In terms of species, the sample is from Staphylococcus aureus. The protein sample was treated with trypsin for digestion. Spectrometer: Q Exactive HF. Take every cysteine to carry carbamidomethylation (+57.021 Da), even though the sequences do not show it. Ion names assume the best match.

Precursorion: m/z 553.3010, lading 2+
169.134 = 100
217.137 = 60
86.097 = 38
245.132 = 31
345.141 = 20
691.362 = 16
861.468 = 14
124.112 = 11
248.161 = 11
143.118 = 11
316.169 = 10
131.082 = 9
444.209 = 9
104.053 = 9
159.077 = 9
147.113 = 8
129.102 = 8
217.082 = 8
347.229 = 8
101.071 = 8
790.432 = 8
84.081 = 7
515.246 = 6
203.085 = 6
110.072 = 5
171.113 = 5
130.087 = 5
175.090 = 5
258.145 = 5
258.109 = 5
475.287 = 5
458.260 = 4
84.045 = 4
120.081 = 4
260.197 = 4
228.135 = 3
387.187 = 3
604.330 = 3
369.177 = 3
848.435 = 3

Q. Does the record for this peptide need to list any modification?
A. Nope.

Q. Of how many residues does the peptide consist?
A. A total of 10 residues.

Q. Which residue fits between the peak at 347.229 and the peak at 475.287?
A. Spacing 128.058 -> glutamine (Q), residue mass 128.059.

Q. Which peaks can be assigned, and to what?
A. 147.113 -> y1 | 248.161 -> y2 | 347.229 -> y3 | 475.287 -> y4 | 604.330 -> y5 | 691.362 -> y6 | 790.432 -> y7 | 861.468 -> y8 | 245.132 -> b2 | 316.169 -> b3 | 129.102 -> y1-H2O | 130.087 -> y1-NH3 | 458.260 -> y4-NH3 | 217.137 -> a2 | 143.118 -> int. AV-CO | 171.113 -> int. AV | 175.090 -> int. MA-CO | 203.085 -> int. MA | 217.082 -> int. SE | 228.135 -> int. QV | 258.109 -> int. EQ | 258.145 -> int. AVS | 345.141 -> int. SEQ | 387.187 -> int. AVSE | 444.209 -> int. VSEQ | 84.045 -> E-H2O immonium | 84.081 -> K-NH3 immonium | 86.097 -> L/I immonium | 101.071 -> Q immonium | 104.053 -> M immonium

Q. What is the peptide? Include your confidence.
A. LMAVSEQVTK
P(correct): 99%

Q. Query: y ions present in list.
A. y1, y2, y3, y4, y5, y6, y7 and y8.

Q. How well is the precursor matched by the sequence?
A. The error is +2.3 ppm relative to the theoretical m/z of 553.2997.

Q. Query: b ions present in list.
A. b2 and b3.